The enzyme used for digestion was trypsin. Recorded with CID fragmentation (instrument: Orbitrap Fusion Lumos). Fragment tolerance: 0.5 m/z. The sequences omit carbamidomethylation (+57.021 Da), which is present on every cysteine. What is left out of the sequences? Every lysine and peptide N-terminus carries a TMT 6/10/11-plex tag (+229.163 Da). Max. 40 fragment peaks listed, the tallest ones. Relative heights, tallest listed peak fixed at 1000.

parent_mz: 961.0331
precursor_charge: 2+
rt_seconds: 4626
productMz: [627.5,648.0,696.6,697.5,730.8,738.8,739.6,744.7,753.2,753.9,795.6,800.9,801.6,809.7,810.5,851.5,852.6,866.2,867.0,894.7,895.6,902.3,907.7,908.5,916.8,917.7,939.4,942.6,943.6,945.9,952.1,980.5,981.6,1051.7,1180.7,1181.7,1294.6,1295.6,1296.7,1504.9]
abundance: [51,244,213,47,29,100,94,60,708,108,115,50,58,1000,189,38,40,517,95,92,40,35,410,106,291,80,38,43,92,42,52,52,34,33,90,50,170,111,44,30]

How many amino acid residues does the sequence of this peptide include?
Residue count: 16.

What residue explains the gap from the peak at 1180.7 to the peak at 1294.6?
The step is 113.9; asparagine (N) has residue mass 114.0 and matches it.

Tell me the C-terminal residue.
A (alanine).

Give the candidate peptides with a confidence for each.
HGNTVLEAENPIILTA
Reliability: 0.99

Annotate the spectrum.
627.5,y6+
648.0,b10++
696.6,b11++
753.2,b12++
809.7,b13++
851.5,b6+
852.6,y8-H2O+
866.2,b14++
907.7,b15-H2O++
916.8,b15++
952.1,p-H2O++
980.5,b7+
981.6,b7+ isotope
1051.7,b8+
1180.7,b9+
1181.7,b9+ isotope
1294.6,b10+
1295.6,b10+ isotope
1504.9,b12+

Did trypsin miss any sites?
None were missed.

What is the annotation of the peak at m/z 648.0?
Peak m/z 648.0 -> b10++: the first 10 residues (HGNTVLEAEN), charge 2+.